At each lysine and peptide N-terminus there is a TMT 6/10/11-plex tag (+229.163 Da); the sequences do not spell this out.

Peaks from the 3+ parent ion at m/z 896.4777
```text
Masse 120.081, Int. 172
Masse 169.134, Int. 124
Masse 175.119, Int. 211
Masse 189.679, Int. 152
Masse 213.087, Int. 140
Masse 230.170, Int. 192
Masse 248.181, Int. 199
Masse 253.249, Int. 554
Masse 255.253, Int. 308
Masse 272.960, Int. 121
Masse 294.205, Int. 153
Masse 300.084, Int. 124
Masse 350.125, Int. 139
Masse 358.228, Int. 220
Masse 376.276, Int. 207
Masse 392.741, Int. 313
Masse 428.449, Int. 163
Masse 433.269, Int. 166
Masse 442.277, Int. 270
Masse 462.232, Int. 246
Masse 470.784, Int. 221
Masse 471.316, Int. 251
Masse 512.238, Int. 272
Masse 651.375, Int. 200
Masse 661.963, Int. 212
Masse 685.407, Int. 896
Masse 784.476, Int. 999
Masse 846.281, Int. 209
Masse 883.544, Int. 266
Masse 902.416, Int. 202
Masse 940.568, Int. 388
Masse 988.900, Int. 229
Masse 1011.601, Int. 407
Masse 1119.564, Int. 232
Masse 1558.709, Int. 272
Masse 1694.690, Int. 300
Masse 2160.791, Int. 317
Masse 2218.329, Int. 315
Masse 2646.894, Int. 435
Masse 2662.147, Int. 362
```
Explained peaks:
m/z 175.12: y1 +R
m/z 462.23: y4 +EGT
m/z 358.23: b1 +Q
m/z 471.32: b2 +I
m/z 685.41: b4 +VD
m/z 784.48: b5 +V
m/z 883.54: b6 +V
m/z 940.57: b7 +G
m/z 1011.60: b8 +A
m/z 902.42: y8-H2O
m/z 230.17: whole tag
Matches:
* QIVDVVGAMLQIAEAESLEEGTR (90%)
Monoisotopic mass: 2686.4050 Da
Matched intensity: 38%
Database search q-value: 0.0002
Protein match: Uncharacterized protein (KIW84_071839, A0A9D4VKG7)
Stretches of unproven order: V3-D4, M9-E19, E20-T22

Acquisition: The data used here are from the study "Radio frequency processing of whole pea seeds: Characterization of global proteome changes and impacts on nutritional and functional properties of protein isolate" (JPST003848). The specimen is from Lathyrus oleraceus subsp. oleraceus. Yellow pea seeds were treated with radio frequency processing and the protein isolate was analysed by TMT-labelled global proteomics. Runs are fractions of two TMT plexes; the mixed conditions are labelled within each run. The sample: material: seed protein isolate. The proteins underwent trypsin digestion. Which instrument? Q Exactive.